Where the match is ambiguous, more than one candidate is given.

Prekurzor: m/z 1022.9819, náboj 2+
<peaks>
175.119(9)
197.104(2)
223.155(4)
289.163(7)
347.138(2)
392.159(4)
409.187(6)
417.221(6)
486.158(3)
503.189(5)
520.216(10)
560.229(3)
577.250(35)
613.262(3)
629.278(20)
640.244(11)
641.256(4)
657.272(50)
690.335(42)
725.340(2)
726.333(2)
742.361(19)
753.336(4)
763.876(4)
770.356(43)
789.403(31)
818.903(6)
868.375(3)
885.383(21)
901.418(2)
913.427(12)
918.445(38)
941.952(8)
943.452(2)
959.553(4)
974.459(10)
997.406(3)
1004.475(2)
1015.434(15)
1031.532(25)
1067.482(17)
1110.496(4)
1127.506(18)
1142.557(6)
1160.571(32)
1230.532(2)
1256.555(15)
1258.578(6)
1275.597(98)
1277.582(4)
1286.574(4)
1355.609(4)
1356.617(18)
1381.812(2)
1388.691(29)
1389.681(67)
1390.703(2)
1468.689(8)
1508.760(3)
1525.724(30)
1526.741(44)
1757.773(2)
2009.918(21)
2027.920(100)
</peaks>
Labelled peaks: 175.119: y1 +R; 289.163: y2 +N; 417.221: y3 +Q; 577.250: y4 +C(cam); 690.335: y5 +L; 789.403: y6 +V; 918.445: y7 +E; 1031.532: y8 +I; 1160.571: y9 +E; 1275.597: y10 +D; 1388.691: y11 +I; 1525.724: y12 +H; 392.159: b4; 520.216: b5 +Q; 657.272: b6 +H; 770.356: b7 +I; 885.383: b8 +D; 1127.506: b10 +EI; 1256.555: b11 +E; 1355.609: b12 +V; 1468.689: b13 +L; 560.229: y4-NH3; 901.418: y7-NH3; 1142.557: y9-H2O; 1258.578: y10-NH3; 503.189: b5-NH3; 640.244: b6-NH3; 753.336: b7-NH3; 997.406: b9-NH3; 1110.496: b10-NH3; 726.333: b13-NH3++; 629.278: a6; 742.361: a7
Leading candidate: YGGNQHIDEIEVLC(cam)QNR (prob. 99%)
Formula: C85H133N27O30S | Calculated mass: 2043.9432 Da | Error: +2.9 ppm | Matched intensity: 63% | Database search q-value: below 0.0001 | Precursor neutral mass: 2043.949 Da

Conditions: Organism of origin: Sordaria macrospora. Recorded for this sample: strain: R19027 (wild type); genotype: wild type; genome: PRJNA391581; material: mycelium; time: 7 days; medium: BMM liquid medium; method: trypsin digestion, pH 8. Digestion was done with trypsin.